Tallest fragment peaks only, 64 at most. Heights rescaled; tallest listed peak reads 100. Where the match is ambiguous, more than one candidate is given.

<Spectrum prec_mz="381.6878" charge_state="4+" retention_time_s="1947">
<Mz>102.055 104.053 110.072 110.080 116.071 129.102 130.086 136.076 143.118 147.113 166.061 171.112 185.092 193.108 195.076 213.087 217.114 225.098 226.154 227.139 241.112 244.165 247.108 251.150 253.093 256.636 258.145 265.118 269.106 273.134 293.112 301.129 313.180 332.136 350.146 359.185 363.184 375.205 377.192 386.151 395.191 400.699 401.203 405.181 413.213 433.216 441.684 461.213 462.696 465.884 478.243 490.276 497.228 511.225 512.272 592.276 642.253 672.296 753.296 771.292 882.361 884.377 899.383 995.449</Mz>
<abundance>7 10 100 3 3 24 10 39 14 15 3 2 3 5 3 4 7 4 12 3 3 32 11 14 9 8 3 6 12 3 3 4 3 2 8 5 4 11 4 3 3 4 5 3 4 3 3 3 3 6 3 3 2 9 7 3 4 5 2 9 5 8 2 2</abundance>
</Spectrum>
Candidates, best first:
#1 KPDHYEEIHMPK 0.99
PTMs: none | Calculated mass: 1522.7238 Da | Explained intensity: 78% | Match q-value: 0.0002 | Order taken from the database: Y5-E7
Peak annotations: 102.055 -> imm. E, 104.053 -> imm. M, 110.072 -> imm. H, 129.102 -> y1-H2O, 130.086 -> y1-NH3, 136.076 -> imm. Y, 147.113 -> y1, 185.092 -> int PD-CO, 213.087 -> int PD, 225.098 -> int DH-CO, 226.154 -> b2, 227.139 -> y2-NH3, 241.112 -> int HM-CO, 244.165 -> y2, 251.150 -> int IH, 253.093 -> int DH, 256.636 -> y4²⁺, 265.118 -> int YE-CO, 269.106 -> int HM, 273.134 -> int HY-CO, 293.112 -> int YE, 301.129 -> int HY, 313.180 -> y5²⁺, 350.146 -> int PDH, 375.205 -> y3, 377.192 -> p-H2O⁴⁺, 395.191 -> y9³⁺, 433.216 -> y7-H2O²⁺, 441.684 -> b7-NH3²⁺, 461.213 -> b4-NH3, 465.884 -> y11³⁺, 478.243 -> b4, 512.272 -> y4, 592.276 -> y9²⁺, 642.253 -> int PDHYE, 771.292 -> int PDHYEE, 882.361 -> b7-NH3, 899.383 -> b7, 995.449 -> b8-NH3

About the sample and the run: Protein digestion was performed with trypsin. Instrument used: Q Exactive HF. Fragmentation used: HCD.